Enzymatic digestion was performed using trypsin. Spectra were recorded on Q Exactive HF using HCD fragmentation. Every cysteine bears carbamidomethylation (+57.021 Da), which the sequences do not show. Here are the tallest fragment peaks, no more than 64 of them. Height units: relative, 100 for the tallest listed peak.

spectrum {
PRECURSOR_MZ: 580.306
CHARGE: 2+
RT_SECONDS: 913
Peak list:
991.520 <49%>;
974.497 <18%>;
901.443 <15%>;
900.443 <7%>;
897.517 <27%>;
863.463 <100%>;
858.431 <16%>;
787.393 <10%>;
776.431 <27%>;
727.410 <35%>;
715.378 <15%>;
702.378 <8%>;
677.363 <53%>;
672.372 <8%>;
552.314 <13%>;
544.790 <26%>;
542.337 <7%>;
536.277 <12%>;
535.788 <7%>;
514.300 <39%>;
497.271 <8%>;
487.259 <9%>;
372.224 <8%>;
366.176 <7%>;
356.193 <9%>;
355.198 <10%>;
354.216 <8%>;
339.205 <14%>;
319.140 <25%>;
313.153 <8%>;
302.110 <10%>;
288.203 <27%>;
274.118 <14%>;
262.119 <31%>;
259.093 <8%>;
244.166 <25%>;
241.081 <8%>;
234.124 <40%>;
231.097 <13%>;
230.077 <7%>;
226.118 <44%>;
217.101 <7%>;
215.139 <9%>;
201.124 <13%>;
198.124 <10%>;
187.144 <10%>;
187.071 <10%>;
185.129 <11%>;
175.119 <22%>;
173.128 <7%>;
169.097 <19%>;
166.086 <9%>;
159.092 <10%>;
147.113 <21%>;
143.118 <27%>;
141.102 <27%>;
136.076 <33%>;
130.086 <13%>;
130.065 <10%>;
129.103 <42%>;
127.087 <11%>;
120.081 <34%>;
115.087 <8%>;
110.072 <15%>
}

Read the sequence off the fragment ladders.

Precursor (2+) at m/z 580.306: neutral mass 1158.597 Da.

y series | from C-terminus | start H2O + H+ (19.018):
y1 175.119: +156.101 = R
y2 288.203: +113.084 = L/I
y4 514.300: +226.097 = possibly E + P
y5 677.363: +163.063 = Y
y6 776.431: +99.068 = V
y7 863.463: +87.032 = S
y8 991.520: +128.057 = Q
Spacing between the final y ion and MH+: 168.08 = possibly A + P

Result: [168.08 Da]QSVY[226.097 Da]LR, incomplete where a mass is shown. L = Leu or Ile.

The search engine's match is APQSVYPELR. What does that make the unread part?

The gap of 168.08 is AP, calculated 168.090.
The gap of 226.097 is PE, calculated 226.095.
The whole peptide comes to 1158.603 Da, against 1158.597 measured.

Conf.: fairly high, 90%
Ions assigned:
175.119	y1
288.203	y2
514.300	y4
677.363	y5
776.431	y6
863.463	y7
991.520	y8
544.790	y9 2+
169.097	b2
497.271	y4-NH3
974.497	y8-NH3
487.259	y8-H2O 2+
535.788	y9-H2O 2+
536.277	y9-NH3 2+
366.176	b4-H2O
141.102	a2
198.124	int(PQ-CO)
226.118	int(PQ)
313.153	int(PQS)
136.076	immonium Y